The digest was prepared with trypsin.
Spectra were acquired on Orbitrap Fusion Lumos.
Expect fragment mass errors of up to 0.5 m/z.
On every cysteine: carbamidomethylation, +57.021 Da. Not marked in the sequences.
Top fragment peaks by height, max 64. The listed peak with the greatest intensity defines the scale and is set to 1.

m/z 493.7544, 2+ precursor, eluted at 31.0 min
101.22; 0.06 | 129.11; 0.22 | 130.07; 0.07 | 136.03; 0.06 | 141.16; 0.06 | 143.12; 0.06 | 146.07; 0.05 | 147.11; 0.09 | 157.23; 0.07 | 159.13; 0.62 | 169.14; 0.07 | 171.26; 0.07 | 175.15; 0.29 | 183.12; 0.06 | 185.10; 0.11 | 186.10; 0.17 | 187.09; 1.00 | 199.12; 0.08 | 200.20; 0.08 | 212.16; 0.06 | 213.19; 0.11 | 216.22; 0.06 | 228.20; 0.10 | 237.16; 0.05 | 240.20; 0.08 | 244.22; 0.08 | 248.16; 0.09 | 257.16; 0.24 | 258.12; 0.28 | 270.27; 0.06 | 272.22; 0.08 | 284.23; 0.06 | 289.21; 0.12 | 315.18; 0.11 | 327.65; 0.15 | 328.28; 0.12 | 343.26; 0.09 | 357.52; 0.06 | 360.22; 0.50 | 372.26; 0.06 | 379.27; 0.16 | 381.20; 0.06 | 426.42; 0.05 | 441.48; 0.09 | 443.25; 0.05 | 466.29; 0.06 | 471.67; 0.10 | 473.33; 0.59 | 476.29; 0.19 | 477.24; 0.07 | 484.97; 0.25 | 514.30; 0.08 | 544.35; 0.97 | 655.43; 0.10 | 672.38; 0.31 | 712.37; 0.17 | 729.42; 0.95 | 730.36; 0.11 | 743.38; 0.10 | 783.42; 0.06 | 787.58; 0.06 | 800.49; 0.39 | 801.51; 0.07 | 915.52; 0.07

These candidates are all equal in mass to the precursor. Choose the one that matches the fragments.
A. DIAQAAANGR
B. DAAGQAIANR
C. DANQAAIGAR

Answer B: DAAGQAIANR. The b and y ions that match come to 3 for A, 14 for B and 5 for C.

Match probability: 99%
Ions assigned: 157.23 y1-H2O; 159.13 a2; 169.14 b2-H2O; 175.15 y1; 187.09 b2; 240.20 b3-H2O; 258.12 b3; 272.22 y2-NH3; 289.21 y2; 315.18 b4; 343.26 y3-NH3; 360.22 y3; 443.25 b5; 473.33 y4; 484.97 parent-H2O++; 514.30 b6; 544.35 y5; 655.43 y6-NH3; 672.38 y6; 712.37 y7-NH3; 729.42 y7; 730.36 y7 isotope; 783.42 y8-NH3; 800.49 y8; 801.51 y8 isotope